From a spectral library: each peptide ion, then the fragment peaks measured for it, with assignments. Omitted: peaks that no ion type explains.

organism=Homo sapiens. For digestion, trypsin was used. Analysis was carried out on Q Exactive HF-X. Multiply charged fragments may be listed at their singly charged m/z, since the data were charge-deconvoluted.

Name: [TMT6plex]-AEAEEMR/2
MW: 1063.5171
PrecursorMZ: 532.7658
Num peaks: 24
102.055 10 imm. E
104.053 10 imm. M
112.087 8 imm. R-NH3
158.092 17 y1-NH3
175.119 55 y1
201.087 3 EA internal
230.170 27 cleaved tag
273.213 6 a1
289.133 12 y2-NH3
301.207 9 b1
306.159 59 y2
330.129 3 EAE internal
402.255 4 a2
430.250 20 b2
435.202 10 y3
473.292 3 a3
501.287 19 b3
602.334 11 a4
630.330 38 b4
635.282 12 y5
731.378 15 a5
759.372 38 b5
764.325 5 y6
1064.525 100 parent
Confidence in the match: 99%

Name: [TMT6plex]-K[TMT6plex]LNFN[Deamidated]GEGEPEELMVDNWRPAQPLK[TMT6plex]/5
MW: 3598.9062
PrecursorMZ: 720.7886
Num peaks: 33
102.055 7 imm. E
104.053 5 imm. M
120.081 6 imm. F
199.108 7 EP-CO internal
227.103 14 EP internal
230.170 14 cleaved tag
356.145 17 EPE internal
376.276 17 y1
489.360 4 y2
586.412 15 y3
882.562 7 y6
961.624 4 b4
1038.662 5 y7
1076.650 42 b5
1133.673 3 b6
1224.741 9 y8
1262.715 13 b7
1319.737 18 b8
1338.784 29 y9
1420.782 21 a9
1430.764 4 b9-H2O
1436.786 3 y10-NH3
1448.778 100 b9
1453.811 39 y10
1552.880 44 y11
1646.877 4 a11
1674.875 26 b11
1683.919 30 y12
1775.919 6 a12
1797.004 9 y13
1803.917 36 b12
1917.001 8 b13
1926.048 5 y14
Confidence in the match: 98%